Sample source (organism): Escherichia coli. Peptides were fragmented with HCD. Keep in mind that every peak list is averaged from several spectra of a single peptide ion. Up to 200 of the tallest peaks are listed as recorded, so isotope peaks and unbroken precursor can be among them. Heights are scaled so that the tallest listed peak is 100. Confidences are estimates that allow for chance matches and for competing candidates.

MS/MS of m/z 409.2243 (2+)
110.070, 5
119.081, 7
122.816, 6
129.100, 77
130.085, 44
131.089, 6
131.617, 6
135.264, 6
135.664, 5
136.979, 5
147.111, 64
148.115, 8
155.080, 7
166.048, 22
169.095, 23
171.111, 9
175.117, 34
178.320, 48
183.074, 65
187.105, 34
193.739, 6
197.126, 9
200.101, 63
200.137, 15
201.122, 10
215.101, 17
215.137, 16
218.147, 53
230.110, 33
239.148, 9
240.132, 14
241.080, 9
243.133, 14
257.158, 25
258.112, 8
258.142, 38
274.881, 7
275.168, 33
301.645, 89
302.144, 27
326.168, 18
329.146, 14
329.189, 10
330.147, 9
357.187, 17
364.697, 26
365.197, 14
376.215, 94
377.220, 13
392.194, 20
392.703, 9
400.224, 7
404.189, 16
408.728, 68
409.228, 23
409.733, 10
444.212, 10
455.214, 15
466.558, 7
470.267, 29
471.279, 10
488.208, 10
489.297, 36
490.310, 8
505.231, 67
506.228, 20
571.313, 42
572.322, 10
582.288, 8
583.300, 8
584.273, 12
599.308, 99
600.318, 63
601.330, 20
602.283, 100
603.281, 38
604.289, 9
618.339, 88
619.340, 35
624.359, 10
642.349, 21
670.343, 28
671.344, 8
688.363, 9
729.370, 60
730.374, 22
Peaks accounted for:
129.10: y1-H2O
130.09: y1-NH3
131.09: y1-NH3 M+1
147.11: y1
148.12: y1 M+1
183.07: b2-NH3
200.10: b2
257.16: y2-H2O
258.14: y2-NH3
275.17: y2
329.15: b3
364.70: y6-H2O^2
365.20: y6-H2O^2 M+1
376.22: y3
377.22: y3 M+1
489.30: y4
618.34: y5
619.34: y5 M+1
729.37: y6-NH3
730.37: y6-NH3 M+1
Proposed sequence: AQEITQK
Conf.: very strong, 99%
PTMs: none
Elemental formula: C34H60N10O13
Explained intensity: 37%
Protein match: Ribosomal RNA large subunit methyltransferase K/L (rlmL, P75864)
Residues: 675-681
Protein's organism: Escherichia coli